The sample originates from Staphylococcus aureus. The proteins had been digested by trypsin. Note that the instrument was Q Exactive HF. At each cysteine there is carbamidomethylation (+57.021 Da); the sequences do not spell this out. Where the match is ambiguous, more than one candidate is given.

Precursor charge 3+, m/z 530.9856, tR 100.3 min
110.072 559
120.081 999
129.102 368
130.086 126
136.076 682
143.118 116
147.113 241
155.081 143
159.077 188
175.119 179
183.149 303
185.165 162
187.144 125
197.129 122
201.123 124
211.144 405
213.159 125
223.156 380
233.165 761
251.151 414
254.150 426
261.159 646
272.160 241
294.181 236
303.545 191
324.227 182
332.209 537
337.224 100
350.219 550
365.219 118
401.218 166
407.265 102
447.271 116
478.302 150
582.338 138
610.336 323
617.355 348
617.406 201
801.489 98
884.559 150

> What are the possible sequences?
HIVPYPPGIPIIFK, 0.99

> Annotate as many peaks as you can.
147.113: y1
294.181: y2
407.265: y3
617.406: y5
884.559: y8
251.151: b2
350.219: b3
447.271: b4
610.336: b5
129.102: y1-H2O
130.086: y1-NH3
332.209: b3-H2O
223.156: a2
582.338: a5
155.081: int. PG
183.149: int. IP-CO
185.165: int. IV-CO
197.129: int. VP
211.144: int. IP
213.159: int. IV
233.165: int. IF-CO
261.159: int. IF
324.227: int. IPI
365.219: int. PPGI
478.302: int. PGIPI
110.072: imm. H
120.081: imm. F
136.076: imm. Y

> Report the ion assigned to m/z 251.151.
The peak at m/z 251.151 is b2: the first 2 residues (HI), charge 1+.

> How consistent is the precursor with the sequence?
The calculated m/z comes out at 530.9851, for an error of +1.0 ppm.